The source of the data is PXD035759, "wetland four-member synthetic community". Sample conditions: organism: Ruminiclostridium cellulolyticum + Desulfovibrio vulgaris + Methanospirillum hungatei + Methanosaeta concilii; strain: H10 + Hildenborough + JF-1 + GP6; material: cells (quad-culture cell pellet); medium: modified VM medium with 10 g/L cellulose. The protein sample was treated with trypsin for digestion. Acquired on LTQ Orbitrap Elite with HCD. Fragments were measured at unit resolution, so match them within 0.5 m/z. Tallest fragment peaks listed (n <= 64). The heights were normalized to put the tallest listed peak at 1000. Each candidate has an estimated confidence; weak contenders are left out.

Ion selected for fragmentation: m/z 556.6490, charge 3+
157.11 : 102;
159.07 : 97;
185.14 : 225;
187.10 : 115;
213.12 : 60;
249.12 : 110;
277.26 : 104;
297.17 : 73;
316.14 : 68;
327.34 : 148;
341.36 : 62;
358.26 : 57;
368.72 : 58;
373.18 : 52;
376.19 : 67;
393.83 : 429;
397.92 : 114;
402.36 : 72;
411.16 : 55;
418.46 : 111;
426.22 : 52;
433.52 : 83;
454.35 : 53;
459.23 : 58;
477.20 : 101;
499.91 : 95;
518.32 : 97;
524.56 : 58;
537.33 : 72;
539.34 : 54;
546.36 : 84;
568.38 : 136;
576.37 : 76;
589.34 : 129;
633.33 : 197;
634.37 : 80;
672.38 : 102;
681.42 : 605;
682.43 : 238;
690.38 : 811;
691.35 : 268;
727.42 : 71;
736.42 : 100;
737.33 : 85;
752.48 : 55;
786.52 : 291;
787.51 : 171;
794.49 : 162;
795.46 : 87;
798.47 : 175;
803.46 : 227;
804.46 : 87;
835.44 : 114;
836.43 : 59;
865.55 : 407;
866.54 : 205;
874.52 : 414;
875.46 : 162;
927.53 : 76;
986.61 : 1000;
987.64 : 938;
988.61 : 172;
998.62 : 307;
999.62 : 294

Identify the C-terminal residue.
K (lysine).

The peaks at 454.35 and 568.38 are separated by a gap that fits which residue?
The peaks are 114.03 apart, matching asparagine (N) with residue mass 114.04.

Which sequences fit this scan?
KPVENIIAIGSSTGGPK
P(correct): 99%

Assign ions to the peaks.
[(297.17, "a3"), (358.26, "y4"), (397.92, "b7^2"), (402.36, "y9^2"), (433.52, "b8^2"), (454.35, "b4"), (459.23, "y5"), (518.32, "b10^2"), (546.36, "y6"), (568.38, "b5"), (633.33, "y7"), (634.37, "y7 isotope"), (672.38, "y14^2 or y8-H2O"), (681.42, "b6"), (682.43, "b6 isotope"), (690.38, "y8"), (691.35, "y8 isotope"), (752.48, "b16-H2O^2"), (794.49, "b7"), (795.46, "b7 isotope"), (803.46, "y9"), (804.46, "y9 isotope"), (865.55, "b8"), (866.54, "b8 isotope"), (874.52, "y10"), (875.46, "y10 isotope")]

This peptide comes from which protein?
Protein-glutamate methylesterase/protein-glutamine glutaminase (cheB, B8I3N1, Ruminiclostridium cellulolyticum), residues 162 to 178.

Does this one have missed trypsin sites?
None present.